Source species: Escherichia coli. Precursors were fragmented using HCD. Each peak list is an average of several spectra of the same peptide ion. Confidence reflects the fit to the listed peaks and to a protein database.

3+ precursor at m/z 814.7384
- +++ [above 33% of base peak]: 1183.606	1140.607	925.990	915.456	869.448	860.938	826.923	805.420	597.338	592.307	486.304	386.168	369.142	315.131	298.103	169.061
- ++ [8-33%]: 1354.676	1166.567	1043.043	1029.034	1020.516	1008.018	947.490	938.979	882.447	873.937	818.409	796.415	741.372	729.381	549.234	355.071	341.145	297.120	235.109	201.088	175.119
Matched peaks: b2-NH3 at 169.061, EA internal at 201.088, AY internal at 235.109, b3-H2O at 297.120, b3-NH3 at 298.103, b3 at 315.131, DQP internal at 341.145, b4-NH3 at 369.142, b4 at 386.168, y4 at 486.304, b5 at 549.234, y10^2+ at 592.307, y5-NH3 at 597.338, y15-NH3^2+ at 818.409, y15^2+ at 826.923, y16-NH3^2+ at 882.447, y8 at 915.456, y17-NH3^2+ at 938.979, y17^2+ at 947.490, y18-NH3^2+ at 1020.516, y18^2+ at 1029.034, y10 at 1183.606, y12 at 1354.676
Call: ANEAYLQGQLGNPK(+43.01)GEDQPNKK (prob. 0.90)
Formula: C103H164N32O37
Source protein: Fructose-bisphosphate aldolase class 2 (fbaA, P0AB71)
Organism: Escherichia coli
Stretches of unproven order: A1-E3, L6-Q7, G8-L10, G11-N12, P13-K14, G15-Q18, P19-K22